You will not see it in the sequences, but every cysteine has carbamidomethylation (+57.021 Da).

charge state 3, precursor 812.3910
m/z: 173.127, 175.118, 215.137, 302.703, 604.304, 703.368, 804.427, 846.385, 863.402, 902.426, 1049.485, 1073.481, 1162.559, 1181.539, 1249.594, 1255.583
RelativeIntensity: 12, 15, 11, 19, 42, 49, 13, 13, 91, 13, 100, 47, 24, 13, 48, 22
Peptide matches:
- VREDSTVDNGLSLWCVSDNLR (confidence 90%)
Modifications: only the fixed ones | Error: -1.4 ppm | Observed mass: 2434.151 Da | Order not shown by the fragments: V1-D8, N9-G10, S17-L20
Fragment annotation: y(1) at 175.118 | y(5) at 604.304 | y(6) at 703.368 | y(7)-NH3 at 846.385 | y(7) at 863.402 | b(8) at 902.426 | y(8) at 1049.485 | b(10) at 1073.481 | y(9) at 1162.559 | y(10) at 1249.594 | b(12)-H2O at 1255.583

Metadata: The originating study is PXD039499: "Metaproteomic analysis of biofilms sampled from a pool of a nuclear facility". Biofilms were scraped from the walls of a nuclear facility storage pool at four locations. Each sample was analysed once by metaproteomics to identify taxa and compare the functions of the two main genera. Sample conditions: organism: biofilm bacterial community (Sphingomonas, Caulobacter, Acidovorax); material: biofilm scraped from pool wall; setting: storage pool for radioactive materials in a nuclear facility. Enzyme: trypsin. Instrument for these spectra: Q Exactive HF.